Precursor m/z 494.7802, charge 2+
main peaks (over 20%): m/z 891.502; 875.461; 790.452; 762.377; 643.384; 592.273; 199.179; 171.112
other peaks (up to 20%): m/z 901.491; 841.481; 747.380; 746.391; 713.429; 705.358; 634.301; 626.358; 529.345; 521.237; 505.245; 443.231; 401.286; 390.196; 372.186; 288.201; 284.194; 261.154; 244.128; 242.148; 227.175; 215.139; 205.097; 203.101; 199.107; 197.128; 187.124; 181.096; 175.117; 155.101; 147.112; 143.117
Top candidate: LLGLAMENK, probability 99%
Modifications: none; Theoretical neutral mass: 987.5423 Da; Mass error: +3.6 ppm; Backbone bonds with an ion: 8 of 8; Order not shown by the fragments: none
Labelled peaks: y7 (762.38), a2 (199.18), y8 (875.46), y5 (592.27), int LG (171.11), y4 (521.24), y2 (261.15), b2 (227.18), b3 (284.19), int GLA (242.15), y6 (705.36), y3 (390.20), y3-H2O (372.19), y1 (147.11), int LG-CO (143.12), y2-NH3 (244.13)

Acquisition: The analysed material came from Arabidopsis thaliana. Recorded for this sample: material: cell suspension culture; extract: GSrhino affinity purification, on-bead digest. Digestion: trypsin. Measured on Q Exactive.